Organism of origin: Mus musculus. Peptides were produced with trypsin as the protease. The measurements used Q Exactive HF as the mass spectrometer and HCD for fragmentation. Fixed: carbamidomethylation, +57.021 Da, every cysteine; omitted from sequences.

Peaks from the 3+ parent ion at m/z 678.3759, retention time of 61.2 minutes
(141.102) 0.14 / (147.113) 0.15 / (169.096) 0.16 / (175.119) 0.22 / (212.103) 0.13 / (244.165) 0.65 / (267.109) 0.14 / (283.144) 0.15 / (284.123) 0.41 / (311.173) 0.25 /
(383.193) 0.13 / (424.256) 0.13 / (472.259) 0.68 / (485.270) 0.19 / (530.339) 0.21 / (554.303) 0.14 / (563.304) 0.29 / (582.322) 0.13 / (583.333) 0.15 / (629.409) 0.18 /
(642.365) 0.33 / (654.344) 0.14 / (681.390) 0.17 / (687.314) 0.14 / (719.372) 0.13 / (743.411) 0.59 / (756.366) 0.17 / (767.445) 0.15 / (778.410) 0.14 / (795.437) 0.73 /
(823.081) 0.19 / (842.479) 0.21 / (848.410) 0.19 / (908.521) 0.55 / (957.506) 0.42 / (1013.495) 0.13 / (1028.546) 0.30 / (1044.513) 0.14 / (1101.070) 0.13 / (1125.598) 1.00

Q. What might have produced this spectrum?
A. VKAGEPVNIPADVTGLPMPK
Estimated confidence: 99%

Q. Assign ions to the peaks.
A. 147.113 is y1, 244.165 is y2, 472.259 is y4, 642.365 is y6, 743.411 is y7, 842.479 is y8, 957.506 is y9, 1028.546 is y10, 1125.598 is y11, 563.304 is y11 2+, 485.270 is b5, 582.322 is b6, 681.390 is b7, 795.437 is b8, 908.521 is b9, 554.303 is y11-H2O 2+, 141.102 is b3-H2O 2+, 778.410 is b8-NH3, 767.445 is a8, 169.096 is int(PA), 284.123 is int(GEP), 311.173 is int(PVN), 383.193 is int(GEPV), 424.256 is int(PVNI)

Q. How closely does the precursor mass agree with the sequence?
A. We calculate m/z 678.3748, so the error is +1.6 ppm.

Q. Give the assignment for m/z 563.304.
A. Assignment for m/z 563.304: y11 2+, i.e. the last 11 residues (PADVTGLPMPK), charge 2+.